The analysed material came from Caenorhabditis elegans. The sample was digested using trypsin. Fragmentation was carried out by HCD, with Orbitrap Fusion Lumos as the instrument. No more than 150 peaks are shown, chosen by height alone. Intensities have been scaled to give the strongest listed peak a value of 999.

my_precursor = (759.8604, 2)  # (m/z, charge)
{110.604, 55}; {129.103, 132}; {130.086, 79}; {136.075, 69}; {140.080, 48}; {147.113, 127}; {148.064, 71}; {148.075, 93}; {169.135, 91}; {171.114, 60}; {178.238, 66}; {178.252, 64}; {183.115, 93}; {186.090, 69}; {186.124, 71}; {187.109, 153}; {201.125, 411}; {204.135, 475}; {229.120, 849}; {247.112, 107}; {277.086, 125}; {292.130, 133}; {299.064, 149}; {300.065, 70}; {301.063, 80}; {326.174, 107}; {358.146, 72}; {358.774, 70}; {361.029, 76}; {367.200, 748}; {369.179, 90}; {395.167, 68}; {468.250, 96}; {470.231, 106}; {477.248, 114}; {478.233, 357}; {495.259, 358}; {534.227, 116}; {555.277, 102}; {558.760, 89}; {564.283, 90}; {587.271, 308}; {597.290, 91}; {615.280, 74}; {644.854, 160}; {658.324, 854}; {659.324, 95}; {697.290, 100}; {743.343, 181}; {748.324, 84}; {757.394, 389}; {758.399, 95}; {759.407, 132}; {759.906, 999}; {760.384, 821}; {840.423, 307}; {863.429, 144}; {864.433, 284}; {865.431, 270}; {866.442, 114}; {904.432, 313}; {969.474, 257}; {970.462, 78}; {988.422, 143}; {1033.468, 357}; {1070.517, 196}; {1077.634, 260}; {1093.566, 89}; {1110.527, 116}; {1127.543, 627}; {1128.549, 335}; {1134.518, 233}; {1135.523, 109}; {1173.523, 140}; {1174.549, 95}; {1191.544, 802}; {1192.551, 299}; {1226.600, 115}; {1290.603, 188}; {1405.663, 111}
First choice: LDVGTEM[Oxidation]VYQYGK (near certain, 99%)
Mods: oxidation on M7
Share of listed intensity explained: 61%
Bond coverage: 11 of 12
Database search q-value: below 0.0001
Protein match: Mitochondrial import receptor subunit TOM40 homolog (tomm-40, Q18090)
Position in protein: 165-177
Species: Caenorhabditis elegans
Observed mass: 1517.706 Da
Order not shown by the fragments: L1-D2
Fragment ions: 147.113 y(1), 204.135 y(2), 367.200 y(3), 495.259 y(4), 658.324 y(5), 757.394 y(6), 904.432 y(7), 1033.468 y(8), 1134.518 y(9), 1191.544 y(10), 1290.603 y(11), 229.120 b(2), 129.103 y(1)-H2O, 130.086 y(1)-NH3, 186.124 y(2)-H2O, 187.109 y(2)-NH3, 477.248 y(4)-H2O, 478.233 y(4)-NH3, 969.474 y(8)-CH4SO, 1070.517 y(9)-CH4SO, 558.760 y(9)-H2O++, 1127.543 y(10)-CH4SO, 1173.523 y(10)-H2O, 587.271 y(10)-H2O++, 468.250 b(5)-H2O, 597.290 b(6)-H2O, 201.125 a(2), 247.112 internal M[Oxidation]V, 277.086 internal EM[Oxidation], 292.130 internal YQ, 136.075 Imm-Y, 659.324 y(5) isotope, 758.399 y(6) isotope, 1128.549 y(10)-CH4SO isotope, 1135.523 y(9) isotope, 1192.551 y(10) isotope